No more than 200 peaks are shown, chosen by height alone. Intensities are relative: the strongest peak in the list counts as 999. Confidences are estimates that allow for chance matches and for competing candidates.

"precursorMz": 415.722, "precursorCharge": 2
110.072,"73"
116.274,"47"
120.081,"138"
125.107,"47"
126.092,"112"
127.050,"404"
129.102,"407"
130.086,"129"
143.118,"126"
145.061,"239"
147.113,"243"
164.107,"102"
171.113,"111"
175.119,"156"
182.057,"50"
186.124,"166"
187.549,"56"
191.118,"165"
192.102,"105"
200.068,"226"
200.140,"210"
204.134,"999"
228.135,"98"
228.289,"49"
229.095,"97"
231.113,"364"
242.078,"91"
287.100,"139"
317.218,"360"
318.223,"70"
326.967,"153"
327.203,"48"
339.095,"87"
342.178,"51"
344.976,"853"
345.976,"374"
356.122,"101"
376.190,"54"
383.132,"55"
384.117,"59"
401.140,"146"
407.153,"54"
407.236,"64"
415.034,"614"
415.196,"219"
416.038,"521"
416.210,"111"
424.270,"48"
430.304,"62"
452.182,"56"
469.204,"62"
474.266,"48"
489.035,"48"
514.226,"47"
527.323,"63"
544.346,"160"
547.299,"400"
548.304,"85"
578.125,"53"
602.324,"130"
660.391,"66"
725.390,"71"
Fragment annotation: 147.113 is y1, 204.134 is y2, 317.218 is y3, 430.304 is y4, 544.346 is y5, 287.100 is b2, 401.140 is b3, 514.226 is b4, 129.102 is y1-H2O, 130.086 is y1-NH3, 186.124 is y2-H2O, 527.323 is y5-NH3, 383.132 is b3-H2O, 384.117 is b3-NH3, 145.061 is a1, 342.178 is int(NNL), 318.223 is y3 isotope
Call: [Carbamidomethyl]-DNNLLGK
Chance of being right: 0.65
Lower-ranked matches: D[Carbamidomethyl]NNLLGK (confidence 0.05)
These differ only in where the modification sits.
Precursor neutral mass: 829.429 Da

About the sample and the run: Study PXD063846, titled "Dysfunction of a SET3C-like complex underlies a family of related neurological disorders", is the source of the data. Organism(s): Mus musculus. The sample: strain: Flp-In T-REx 293; material: cells; genotype: TBLR1 knockout; treatment: bait: wild-type TBLR1-mCherry. The enzyme used for digestion was trypsin. Fragmentation by HCD.